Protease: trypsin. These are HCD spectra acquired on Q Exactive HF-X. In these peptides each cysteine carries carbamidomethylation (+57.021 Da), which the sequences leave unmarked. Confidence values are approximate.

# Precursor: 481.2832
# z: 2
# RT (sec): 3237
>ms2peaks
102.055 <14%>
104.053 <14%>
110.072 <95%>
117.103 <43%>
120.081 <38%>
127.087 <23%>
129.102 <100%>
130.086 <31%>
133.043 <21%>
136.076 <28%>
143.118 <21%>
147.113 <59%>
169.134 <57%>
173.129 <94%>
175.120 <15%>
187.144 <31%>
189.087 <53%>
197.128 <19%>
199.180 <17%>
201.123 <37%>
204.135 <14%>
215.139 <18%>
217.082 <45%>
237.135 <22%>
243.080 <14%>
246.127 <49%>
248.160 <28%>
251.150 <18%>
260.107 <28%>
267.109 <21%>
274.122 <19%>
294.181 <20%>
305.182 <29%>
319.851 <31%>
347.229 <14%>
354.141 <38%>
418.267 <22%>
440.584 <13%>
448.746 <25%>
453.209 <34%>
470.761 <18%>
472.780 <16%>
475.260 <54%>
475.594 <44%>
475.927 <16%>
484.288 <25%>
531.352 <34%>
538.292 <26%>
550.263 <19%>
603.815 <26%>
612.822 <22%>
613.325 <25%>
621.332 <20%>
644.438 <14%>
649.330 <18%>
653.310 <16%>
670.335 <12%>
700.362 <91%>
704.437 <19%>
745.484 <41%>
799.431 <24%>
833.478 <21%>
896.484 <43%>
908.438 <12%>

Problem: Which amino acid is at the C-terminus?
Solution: K, that is, lysine.

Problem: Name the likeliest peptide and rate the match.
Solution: SETIIITGK - very high

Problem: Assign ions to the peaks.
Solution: 102.055 (imm(E)), 129.102 (y1-H2O), 130.086 (y1-NH3), 147.113 (y1), 189.087 (a2), 201.123 (y4-NH3^2+), 204.135 (y2), 217.082 (b2), 305.182 (y3), 418.267 (y4), 531.352 (y5), 644.438 (y6), 745.484 (y7)

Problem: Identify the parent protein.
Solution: Vigilin (Hdlbp, Q8VDJ3), residues 624 to 632.

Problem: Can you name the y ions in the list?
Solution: y1, y2, y3, y4, y5, y6 and y7.

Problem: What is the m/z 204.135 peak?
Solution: m/z 204.135 is due to y2, that is, the last 2 residues (GK), charge 1+.

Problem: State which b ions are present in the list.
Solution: b2.